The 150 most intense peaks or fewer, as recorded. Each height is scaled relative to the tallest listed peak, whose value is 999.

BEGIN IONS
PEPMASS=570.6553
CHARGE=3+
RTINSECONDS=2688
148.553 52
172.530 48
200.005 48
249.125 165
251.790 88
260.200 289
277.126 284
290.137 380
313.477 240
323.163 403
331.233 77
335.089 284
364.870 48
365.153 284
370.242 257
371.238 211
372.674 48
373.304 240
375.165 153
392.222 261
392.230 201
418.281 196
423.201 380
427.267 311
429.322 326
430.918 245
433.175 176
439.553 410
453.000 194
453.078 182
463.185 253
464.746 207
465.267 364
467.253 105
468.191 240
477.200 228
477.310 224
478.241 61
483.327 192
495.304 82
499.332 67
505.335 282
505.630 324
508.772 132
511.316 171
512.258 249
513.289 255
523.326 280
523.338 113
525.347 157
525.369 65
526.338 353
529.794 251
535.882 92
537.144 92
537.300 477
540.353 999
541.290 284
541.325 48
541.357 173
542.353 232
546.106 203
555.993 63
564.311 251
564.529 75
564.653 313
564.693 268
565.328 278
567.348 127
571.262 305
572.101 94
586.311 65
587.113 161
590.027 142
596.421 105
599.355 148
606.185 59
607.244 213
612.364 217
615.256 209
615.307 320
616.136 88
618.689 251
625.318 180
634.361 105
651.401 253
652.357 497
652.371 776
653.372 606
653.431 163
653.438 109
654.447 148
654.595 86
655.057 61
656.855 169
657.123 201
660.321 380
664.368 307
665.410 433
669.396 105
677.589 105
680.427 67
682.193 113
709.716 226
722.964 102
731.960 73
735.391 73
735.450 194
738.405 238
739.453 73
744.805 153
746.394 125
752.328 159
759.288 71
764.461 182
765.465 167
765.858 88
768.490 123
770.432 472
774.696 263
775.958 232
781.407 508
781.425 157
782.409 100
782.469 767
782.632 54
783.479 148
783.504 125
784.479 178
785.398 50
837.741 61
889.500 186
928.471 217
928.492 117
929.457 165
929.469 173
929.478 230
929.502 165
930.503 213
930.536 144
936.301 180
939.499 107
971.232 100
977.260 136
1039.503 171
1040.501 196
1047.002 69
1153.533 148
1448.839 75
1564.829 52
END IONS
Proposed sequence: GIKQLLEFESFSAKL (prob. 0.99)
Modifications: none | Calculated monoisotopic mass: 1708.9400 Da | Intensity explained: 30% | Backbone bonds with an ion: 10 of 14 | Protein match: Peroxisomal 2,4-dienoyl-CoA reductase [(3E)-enoyl-CoA-producing] (Decr2, Q9WV68) | Residues: 278-292 | Order taken from the database: G1-I2, K3-Q4, F11-S12, K14-L15
Peak identities: [(260.200, "y2+"), (331.233, "y3+"), (370.242, "int. IKQ"), (427.267, "b4+"), (464.746, "y8++"), (465.267, "b8++"), (483.327, "int. IKQL"), (523.326, "b5-NH3+"), (529.794, "b9++"), (540.353, "b5+"), (541.357, "b5+ isotope"), (564.311, "b10-H2O++"), (564.653, "p-H2O+++"), (565.328, "y5+"), (634.361, "y6-H2O+"), (652.371, "y6+"), (653.372, "y6+ isotope"), (653.431, "b6+"), (764.461, "b7-H2O+"), (765.465, "b7-H2O+ isotope"), (770.432, "y13++"), (781.407, "y7+"), (781.425, "b14-NH3++"), (782.409, "y7+ isotope"), (782.469, "b7+"), (928.471, "y8+"), (929.469, "y8+ isotope"), (1039.503, "y9-H2O+"), (1040.501, "y9-NH3+")]

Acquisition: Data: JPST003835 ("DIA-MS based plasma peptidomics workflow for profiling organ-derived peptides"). The analysed material came from Mus musculus. The spectra come from peptides that were not subjected to protease digestion. The measurements were made on timsTOF HT.